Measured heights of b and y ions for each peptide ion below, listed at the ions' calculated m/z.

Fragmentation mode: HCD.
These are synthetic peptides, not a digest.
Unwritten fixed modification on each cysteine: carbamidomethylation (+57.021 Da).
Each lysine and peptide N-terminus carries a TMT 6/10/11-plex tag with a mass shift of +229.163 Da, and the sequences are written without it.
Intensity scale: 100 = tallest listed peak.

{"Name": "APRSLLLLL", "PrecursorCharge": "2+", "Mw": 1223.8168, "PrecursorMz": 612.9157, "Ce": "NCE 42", "mz_values": [132.102, 245.186, 301.207, 321.200, 377.742, 398.260, 434.284, 490.826, 547.368, 554.361, 641.393, 754.477, 827.571, 867.561, 924.624, 980.645, 1093.729], "intensity_values": [13, 33, 35, 21, 35, 2, 100, 93, 27, 3, 3, 10, 1, 27, 17, 20, 2], "assignment": ["y1", "y2", "b1", "b4++", "b5++", "b2", "b6++", "b7++", "b8++", "b3", "b4", "b5", "y7", "b6", "y8", "b7", "b8"]}

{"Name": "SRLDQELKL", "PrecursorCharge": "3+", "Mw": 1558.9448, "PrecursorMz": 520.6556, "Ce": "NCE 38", "mz_values": [132.102, 237.155, 351.211, 415.240, 479.761, 489.360, 536.303, 602.444, 622.382, 701.414, 731.486, 859.545, 958.516, 1071.600], "intensity_values": [2, 6, 100, 4, 12, 22, 5, 14, 1, 19, 5, 14, 2, 2], "assignment": ["y1", "b2++", "b4++", "b5++", "b6++", "y2", "b7++", "y3", "y8++", "b4", "y4", "y5", "b6", "b7"]}

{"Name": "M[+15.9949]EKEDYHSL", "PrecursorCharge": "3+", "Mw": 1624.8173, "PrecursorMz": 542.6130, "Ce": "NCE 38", "mz_values": [110.071, 132.102, 219.134, 356.193, 377.206, 432.257, 496.778, 519.256, 554.291, 560.795, 625.317, 635.823, 704.353], "intensity_values": [100, 6, 16, 8, 1, 4, 3, 5, 84, 3, 1, 40, 3], "assignment": ["H immonium", "y1", "y2", "y3", "b1", "b3++", "b4++", "y4", "b5++", "y7++", "y8++", "b6++", "b7++"]}

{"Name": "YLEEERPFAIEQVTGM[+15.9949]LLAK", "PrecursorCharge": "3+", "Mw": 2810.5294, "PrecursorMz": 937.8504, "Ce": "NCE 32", "mz_values": [376.276, 393.234, 447.313, 506.318, 525.277, 560.397, 635.360, 673.481, 739.398, 764.403, 803.919, 867.949, 877.538, 960.053, 968.007, 978.586, 996.517, 1024.574, 1070.035, 1126.577, 1183.119, 1205.713, 1210.159], "intensity_values": [100, 36, 100, 18, 27, 73, 18, 36, 27, 36, 64, 82, 27, 18, 55, 27, 36, 18, 27, 18, 18, 9, 18], "assignment": ["y1", "b1", "y2", "b2", "b6++", "y3", "b3", "y4", "b10++", "b4", "b11++", "b12++", "y6", "y15++", "b14++", "y7", "b15++", "y16++", "b16++", "b17++", "b18++", "y9", "y19++"]}

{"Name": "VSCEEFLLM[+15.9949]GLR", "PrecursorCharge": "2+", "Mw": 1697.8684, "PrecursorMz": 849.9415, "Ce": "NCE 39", "mz_values": [175.119, 288.203, 329.239, 345.224, 416.271, 492.260, 576.301, 605.344, 705.344, 834.386, 981.455, 994.539, 1094.539, 1207.623], "intensity_values": [100, 10, 97, 38, 30, 2, 17, 2, 29, 69, 58, 2, 36, 11], "assignment": ["y1", "y2", "b1", "y3", "b2", "y4", "b3", "y5", "b4", "b5", "b6", "y8", "b7", "b8"]}